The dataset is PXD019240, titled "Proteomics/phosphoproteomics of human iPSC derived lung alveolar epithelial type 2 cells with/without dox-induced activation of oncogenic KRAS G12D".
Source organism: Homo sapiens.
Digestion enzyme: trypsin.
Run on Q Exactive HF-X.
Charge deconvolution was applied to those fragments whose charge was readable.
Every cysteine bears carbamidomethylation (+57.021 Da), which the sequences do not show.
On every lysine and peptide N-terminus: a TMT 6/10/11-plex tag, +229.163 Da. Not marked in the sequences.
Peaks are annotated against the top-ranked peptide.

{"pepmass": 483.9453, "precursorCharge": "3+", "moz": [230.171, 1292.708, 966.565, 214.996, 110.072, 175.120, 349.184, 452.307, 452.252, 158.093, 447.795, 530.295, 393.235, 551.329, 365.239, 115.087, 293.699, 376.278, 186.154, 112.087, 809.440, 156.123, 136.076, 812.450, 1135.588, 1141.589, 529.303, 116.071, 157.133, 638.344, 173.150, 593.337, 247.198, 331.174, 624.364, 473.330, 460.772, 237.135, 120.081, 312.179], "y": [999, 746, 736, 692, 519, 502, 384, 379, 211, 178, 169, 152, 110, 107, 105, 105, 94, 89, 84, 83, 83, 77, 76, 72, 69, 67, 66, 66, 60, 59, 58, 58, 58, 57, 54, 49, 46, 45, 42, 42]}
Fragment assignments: imm H = 110.072, imm R-NH3 = 112.087, imm Y = 136.076, y1-NH3 = 158.093, y1 = 175.120, intact tag = 230.171, y3-H2O = 331.174, y3 = 349.184, a1 = 365.239, b1 = 393.235, y6++ = 460.772, y7++ = 529.303, b2 = 530.295, b5++ = 551.329
Ranking:
1. YHVKDSSR (98%)
Modifications: only the fixed ones | Molecular formula: C58[13C]8H106N16[15N]2O18 | Precursor mass error: -0.1 ppm | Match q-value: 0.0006 | Stretches of unproven order: V3-D5